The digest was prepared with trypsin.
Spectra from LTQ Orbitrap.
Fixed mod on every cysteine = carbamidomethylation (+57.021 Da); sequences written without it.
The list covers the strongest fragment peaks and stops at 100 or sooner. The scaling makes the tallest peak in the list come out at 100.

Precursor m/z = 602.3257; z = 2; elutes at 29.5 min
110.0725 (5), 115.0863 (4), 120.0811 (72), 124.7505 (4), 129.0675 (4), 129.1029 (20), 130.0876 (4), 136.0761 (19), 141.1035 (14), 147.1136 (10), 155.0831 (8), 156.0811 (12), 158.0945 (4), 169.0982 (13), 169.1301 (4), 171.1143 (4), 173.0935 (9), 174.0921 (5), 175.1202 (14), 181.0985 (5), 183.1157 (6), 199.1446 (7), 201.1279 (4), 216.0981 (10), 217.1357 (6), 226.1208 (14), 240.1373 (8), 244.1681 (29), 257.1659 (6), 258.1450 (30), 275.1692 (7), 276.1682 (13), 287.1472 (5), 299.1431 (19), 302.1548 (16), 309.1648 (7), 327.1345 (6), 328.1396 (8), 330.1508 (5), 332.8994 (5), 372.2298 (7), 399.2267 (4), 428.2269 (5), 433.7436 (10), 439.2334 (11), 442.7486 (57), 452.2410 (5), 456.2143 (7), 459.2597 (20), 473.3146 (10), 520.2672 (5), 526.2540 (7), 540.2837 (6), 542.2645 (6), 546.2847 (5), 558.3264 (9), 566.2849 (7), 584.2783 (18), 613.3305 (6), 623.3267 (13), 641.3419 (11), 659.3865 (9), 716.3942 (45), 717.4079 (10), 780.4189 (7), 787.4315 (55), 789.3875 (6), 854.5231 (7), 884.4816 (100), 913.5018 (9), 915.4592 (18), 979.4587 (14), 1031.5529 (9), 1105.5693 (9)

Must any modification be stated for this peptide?
None to report.

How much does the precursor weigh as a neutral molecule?
In daltons, 1202.637, from (m/z − 1.00728) × 2.

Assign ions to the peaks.
147.1136 is y1, 244.1681 is y2, 372.2298 is y4, 459.2597 is y5, 558.3264 is y6, 659.3865 is y7, 716.3942 is y8, 787.4315 is y9, 884.4816 is y10, 442.7486 is y10++, 1031.5529 is y11, 173.0935 is b2, 129.1029 is y1-H2O, 130.0876 is y1-NH3, 433.7436 is y10-H2O++, 155.0831 is b2-H2O, 302.1548 is b3-H2O, 129.0675 is AG internal, 141.1035 is PA-CO internal, 169.0982 is PA internal, 216.0981 is SGA internal, 226.1208 is PAG internal, 240.1373 is GTV-H2O internal, 258.1450 is GTV internal, 120.0811 is Imm-F

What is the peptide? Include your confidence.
{"ATFPAGTVSGAPK": "99%"}

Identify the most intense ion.
The ion observed at m/z 884.4816 is y10. It represents the last 10 residues (PAGTVSGAPK), charge 1+.

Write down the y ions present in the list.
y1, y2, y4, y5, y6, y7, y8, y9, y10 and y11.